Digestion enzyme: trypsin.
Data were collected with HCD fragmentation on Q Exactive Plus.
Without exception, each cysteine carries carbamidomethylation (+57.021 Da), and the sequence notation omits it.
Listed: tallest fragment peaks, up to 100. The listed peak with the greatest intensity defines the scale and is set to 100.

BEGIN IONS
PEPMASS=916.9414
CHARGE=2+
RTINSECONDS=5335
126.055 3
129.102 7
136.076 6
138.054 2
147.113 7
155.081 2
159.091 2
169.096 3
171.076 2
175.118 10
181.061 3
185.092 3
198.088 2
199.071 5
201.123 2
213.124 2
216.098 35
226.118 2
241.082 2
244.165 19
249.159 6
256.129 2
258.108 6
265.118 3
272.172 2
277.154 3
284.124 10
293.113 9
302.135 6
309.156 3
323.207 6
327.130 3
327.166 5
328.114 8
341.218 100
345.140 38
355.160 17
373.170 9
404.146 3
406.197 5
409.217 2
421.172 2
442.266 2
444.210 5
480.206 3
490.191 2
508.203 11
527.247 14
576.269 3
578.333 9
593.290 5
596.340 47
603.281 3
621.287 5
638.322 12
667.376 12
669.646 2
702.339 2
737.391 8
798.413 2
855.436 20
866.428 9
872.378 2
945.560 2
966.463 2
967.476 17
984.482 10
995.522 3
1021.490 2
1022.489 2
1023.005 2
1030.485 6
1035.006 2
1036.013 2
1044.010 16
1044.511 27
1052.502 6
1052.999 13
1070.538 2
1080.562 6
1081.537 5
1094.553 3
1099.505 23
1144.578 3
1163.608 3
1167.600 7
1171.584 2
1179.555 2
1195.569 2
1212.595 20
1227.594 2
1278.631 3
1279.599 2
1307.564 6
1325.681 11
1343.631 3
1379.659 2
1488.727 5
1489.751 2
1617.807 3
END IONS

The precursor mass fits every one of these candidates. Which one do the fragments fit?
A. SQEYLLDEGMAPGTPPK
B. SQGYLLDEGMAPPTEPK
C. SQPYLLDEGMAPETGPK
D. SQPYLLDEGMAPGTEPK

A
Matched ions (b and y): 17 for A, 4 for B, 5 for C and 5 for D.

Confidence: 99%
Interpreted peaks:
| m/z | ion |
|---|---|
| 129.10 | y_1-H2O |
| 136.08 | Imm-Y |
| 147.11 | y_1 |
| 155.08 | int PG |
| 169.10 | int AP |
| 198.09 | b_2-H2O |
| 199.07 | b_2-NH3 |
| 216.10 | b_2 |
| 226.12 | int APG |
| 244.17 | y_2 |
| 249.16 | int YL-CO |
| 256.13 | int PGT |
| 258.11 | int QE |
| 265.12 | int EY-CO |
| 277.15 | int YL |
| 293.11 | int EY |
| 323.21 | y_3-H2O |
| 327.13 | b_3-H2O |
| 327.17 | int APGT |
| 328.11 | b_3-NH3 |
| 341.22 | y_3 |
| 345.14 | b_3 |
| 406.20 | int EYL |
| 421.17 | int QEY |
| 442.27 | y_4 |
| 480.21 | a_4 |
| 490.19 | b_4-H2O |
| 508.20 | b_4 |
| 578.33 | y_6-H2O |
| 593.29 | a_5 |
| 596.34 | y_6 |
| 603.28 | b_5-H2O |
| 621.29 | b_5 |
| 667.38 | y_7 |
| 798.41 | y_8 |
| 855.44 | y_9 |
| 966.46 | y_10-H2O |
| 984.48 | y_10 |
| 1099.51 | y_11 |
| 1195.57 | y_12-NH3 |
| 1212.60 | y_12 |
| 1325.68 | y_13 |
| 1488.73 | y_14 |